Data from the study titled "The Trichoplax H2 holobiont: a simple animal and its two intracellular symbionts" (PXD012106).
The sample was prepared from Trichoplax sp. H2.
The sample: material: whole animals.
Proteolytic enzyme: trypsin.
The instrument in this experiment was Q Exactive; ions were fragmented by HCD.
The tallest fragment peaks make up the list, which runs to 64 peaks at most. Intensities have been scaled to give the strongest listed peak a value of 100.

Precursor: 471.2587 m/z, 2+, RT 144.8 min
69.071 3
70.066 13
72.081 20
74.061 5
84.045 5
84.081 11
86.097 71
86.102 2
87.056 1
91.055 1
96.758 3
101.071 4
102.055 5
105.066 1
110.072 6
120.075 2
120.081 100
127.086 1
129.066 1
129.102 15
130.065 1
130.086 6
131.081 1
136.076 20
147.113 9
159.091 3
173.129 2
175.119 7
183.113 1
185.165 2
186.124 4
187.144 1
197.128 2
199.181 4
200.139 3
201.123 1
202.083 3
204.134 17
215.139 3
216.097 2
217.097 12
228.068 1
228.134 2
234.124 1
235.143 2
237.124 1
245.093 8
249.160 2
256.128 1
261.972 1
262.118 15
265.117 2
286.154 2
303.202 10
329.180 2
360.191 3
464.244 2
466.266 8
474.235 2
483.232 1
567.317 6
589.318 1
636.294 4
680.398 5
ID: FNLTYVGK
Confidence: 99%
Runners-up: none
Modified residues: none
Formula: C45H68N10O12
Monoisotopic mass: 940.5018 Da
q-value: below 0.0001
From protein: threonine--tRNA ligase (TRIADDRAFT_50865, B3S7Z1)
Protein positions: 530-537
Precursor neutral mass: 940.503 Da
Peak annotations:
72.081 → V immonium
74.061 → T immonium
84.081 → K-NH3 immonium
86.097 → L/I immonium
87.056 → N immonium
120.081 → F immonium
129.102 → y1-H2O
130.086 → y1-NH3
136.076 → Y immonium
147.113 → y1
186.124 → y2-H2O
187.144 → internal LT-CO
197.128 → internal LT-H2O
200.139 → internal NL-CO
204.134 → y2
215.139 → internal LT
228.134 → internal NL
234.124 → a2
237.124 → internal TY-CO
245.093 → b2-NH3
262.118 → b2
265.117 → internal TY
303.202 → y3
329.180 → internal NLT
466.266 → y4
567.317 → y5
680.398 → y6